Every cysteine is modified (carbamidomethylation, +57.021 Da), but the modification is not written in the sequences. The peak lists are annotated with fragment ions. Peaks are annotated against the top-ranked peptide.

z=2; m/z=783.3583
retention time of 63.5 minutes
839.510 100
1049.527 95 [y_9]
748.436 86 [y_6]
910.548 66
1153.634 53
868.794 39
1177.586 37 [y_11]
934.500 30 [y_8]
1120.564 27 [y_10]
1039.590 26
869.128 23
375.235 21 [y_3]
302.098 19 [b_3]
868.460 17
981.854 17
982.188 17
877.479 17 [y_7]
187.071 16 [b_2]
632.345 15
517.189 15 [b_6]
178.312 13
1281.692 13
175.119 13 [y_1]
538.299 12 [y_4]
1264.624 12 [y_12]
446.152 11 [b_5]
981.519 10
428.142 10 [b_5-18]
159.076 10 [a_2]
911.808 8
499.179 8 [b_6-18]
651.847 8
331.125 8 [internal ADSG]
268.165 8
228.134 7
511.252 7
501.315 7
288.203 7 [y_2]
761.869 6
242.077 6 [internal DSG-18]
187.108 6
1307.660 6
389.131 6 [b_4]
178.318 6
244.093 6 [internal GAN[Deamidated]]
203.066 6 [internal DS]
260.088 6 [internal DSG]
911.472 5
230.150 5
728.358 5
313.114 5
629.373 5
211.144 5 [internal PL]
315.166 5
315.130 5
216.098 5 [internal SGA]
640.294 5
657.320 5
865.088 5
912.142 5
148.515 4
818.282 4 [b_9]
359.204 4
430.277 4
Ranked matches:
1. DADSGAN[Deamidated]GEPLYSIR 0.99
PTMs: deamidation on N7
Precursor error: +1.0 ppm
Backbone bonds with an ion: 12 of 14
Protein: Protocadherin-12 (PCDH12, Q9NPG4)
Protein positions: 625-639
Precursor neutral mass: 1564.702 Da
Order not fixed by the main ion series: D1-A2, P10-L11

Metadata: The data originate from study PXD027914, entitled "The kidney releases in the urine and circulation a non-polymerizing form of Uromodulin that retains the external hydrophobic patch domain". Source species: Homo sapiens. Experimental condition: method: Orbitrap Fusion Lumos, trypsin digest, EThcD. enzyme=trypsin. Peptide fragmentation: HCD.